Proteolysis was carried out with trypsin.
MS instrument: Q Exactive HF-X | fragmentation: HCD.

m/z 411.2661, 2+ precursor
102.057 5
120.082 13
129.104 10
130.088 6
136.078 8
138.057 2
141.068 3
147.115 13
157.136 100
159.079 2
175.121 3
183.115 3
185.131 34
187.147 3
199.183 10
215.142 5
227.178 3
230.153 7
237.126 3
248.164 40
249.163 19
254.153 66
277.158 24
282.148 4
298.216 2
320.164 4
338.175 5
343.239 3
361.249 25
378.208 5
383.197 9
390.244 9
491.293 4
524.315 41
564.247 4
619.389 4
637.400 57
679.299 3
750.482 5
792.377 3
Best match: ALIYLTK 99%
Mods: none; Calculated monoisotopic mass: 820.5058 Da; Mass error: +14.4 ppm; Share of listed intensity explained: 77%; Backbone bonds with an ion: 6 of 6; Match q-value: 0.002; Protein: Small ribosomal subunit biogenesis GTPase RsgA (rsgA, A0AAW9K713); Protein's organism: Carnobacterium maltaromaticum; Residues the ladder does not order: none
Explained peaks: 129.104 (y1-H2O+) | 130.088 (y1-NH3+) | 136.078 (immonium Y) | 147.115 (y1+) | 157.136 (a2+) | 185.131 (b2+) | 187.147 (internal LT-CO) | 199.183 (internal LI-CO) | 215.142 (internal LT) | 227.178 (internal LI) | 230.153 (y2-H2O+) | 248.164 (y2+) | 249.163 (internal IY-CO) | 277.158 (internal IY) | 298.216 (b3+) | 343.239 (y3-H2O+) | 361.249 (y3+) | 378.208 (internal YLT) | 390.244 (internal LIY) | 491.293 (internal IYLT) | 524.315 (y4+) | 619.389 (y5-H2O+) | 637.400 (y5+) | 750.482 (y6+)